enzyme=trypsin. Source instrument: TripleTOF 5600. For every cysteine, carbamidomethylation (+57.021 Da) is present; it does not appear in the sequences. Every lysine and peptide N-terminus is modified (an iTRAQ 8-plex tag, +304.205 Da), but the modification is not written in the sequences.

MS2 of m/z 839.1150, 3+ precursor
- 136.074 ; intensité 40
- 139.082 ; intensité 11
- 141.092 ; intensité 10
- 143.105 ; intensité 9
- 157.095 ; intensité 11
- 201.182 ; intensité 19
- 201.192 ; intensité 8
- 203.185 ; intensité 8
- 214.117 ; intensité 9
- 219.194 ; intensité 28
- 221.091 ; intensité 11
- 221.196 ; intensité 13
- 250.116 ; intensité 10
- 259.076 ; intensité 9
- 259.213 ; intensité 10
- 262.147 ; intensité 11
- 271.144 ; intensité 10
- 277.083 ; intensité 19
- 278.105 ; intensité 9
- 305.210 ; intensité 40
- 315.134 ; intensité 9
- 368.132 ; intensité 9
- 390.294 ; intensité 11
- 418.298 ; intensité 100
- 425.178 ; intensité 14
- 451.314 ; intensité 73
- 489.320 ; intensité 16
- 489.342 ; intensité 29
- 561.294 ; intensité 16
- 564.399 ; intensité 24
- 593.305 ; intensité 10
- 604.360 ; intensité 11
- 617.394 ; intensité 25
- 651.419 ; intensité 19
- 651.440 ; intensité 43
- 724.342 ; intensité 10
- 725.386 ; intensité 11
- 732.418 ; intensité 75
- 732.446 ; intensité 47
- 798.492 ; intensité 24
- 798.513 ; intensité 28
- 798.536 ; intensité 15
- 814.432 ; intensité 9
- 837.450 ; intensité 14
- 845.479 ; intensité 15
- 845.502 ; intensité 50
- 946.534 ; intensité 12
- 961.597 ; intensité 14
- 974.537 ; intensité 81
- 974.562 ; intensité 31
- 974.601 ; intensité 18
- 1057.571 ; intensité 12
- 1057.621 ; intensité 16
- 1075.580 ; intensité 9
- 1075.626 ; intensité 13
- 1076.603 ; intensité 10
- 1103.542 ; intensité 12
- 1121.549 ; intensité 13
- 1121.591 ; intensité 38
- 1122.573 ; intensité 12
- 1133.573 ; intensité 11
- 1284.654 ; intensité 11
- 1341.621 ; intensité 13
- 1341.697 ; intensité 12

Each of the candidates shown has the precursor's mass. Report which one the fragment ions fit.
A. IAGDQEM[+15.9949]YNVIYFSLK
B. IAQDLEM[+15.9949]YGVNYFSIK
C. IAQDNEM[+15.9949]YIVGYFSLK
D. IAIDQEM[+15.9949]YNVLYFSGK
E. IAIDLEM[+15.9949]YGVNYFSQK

Answer: B, IAQDLEM[+15.9949]YGVNYFSIK. b and y ions with a match: 6 for A, 13 for B, 8 for C, 7 for D and 3 for E.

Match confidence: 0.99
Labelled peaks: {"136.074": "Imm-Y", "214.117": "int(VN)", "221.091": "int(YG)", "390.294": "a1", "418.298": "b1", "451.314": "y1", "489.342": "b2", "564.399": "y2", "617.394": "b3", "651.440": "y3", "732.418": "b4", "798.513": "y4", "845.502": "b5", "974.537": "b6", "1075.626": "y6", "1121.591": "b7", "1284.654": "b8"}